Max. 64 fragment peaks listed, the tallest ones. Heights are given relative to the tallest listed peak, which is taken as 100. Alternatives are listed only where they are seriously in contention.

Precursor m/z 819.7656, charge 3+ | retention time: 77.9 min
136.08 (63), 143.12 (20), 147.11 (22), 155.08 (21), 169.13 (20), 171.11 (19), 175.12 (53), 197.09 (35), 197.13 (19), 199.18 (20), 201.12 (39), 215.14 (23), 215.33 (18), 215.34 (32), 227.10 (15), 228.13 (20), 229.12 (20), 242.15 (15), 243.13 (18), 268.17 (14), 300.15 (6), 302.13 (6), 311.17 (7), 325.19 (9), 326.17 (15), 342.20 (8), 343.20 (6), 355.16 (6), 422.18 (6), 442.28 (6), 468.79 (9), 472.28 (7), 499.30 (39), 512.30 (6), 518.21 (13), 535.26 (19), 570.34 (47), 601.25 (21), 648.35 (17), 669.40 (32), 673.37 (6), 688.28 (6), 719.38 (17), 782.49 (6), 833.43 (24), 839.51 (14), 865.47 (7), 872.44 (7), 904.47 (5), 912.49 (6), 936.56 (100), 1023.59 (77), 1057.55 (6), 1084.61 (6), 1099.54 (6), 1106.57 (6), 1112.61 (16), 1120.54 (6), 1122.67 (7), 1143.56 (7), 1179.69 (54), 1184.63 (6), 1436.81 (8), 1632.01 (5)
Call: (+42.01)-TASDTTSTTLSGIGVSPGLVAGPVAR
Certainty: firm, 99%
PTMs: acetylation on the N-terminus; Error: -0.4 ppm; Matched intensity: 61%; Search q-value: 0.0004; Residues whose order the peaks leave open: T1-S3, D4-T5, T6-I13, P23-A25
What each peak is: internal GI-CO (143.12); internal PG (155.08); internal PV-CO (169.13); internal GI (171.11); y1 (175.12); b2-H2O (197.09); internal PV (197.13); internal LS (201.12); internal TL (215.14); internal GIG (228.13); internal PGL (268.17); b3 (302.13); internal VAGP (325.19); y4 (442.28); y10(2+) (468.79); y5 (499.30); y11(2+) (512.30); b5 (518.21); y6 (570.34); b6-H2O (601.25); y7 (669.40); b7-H2O (688.28); y8 (782.49); y9 (839.51); y10 (936.56); y11 (1023.59); y12 (1122.67); y13 (1179.69)

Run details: Experimental condition: organism: Homo sapiens (ancient); material: dental calculus; extract: demineralized, SP3 protein extraction. Digestion of the proteins employed trypsin. Mass spectrometer used: Q Exactive.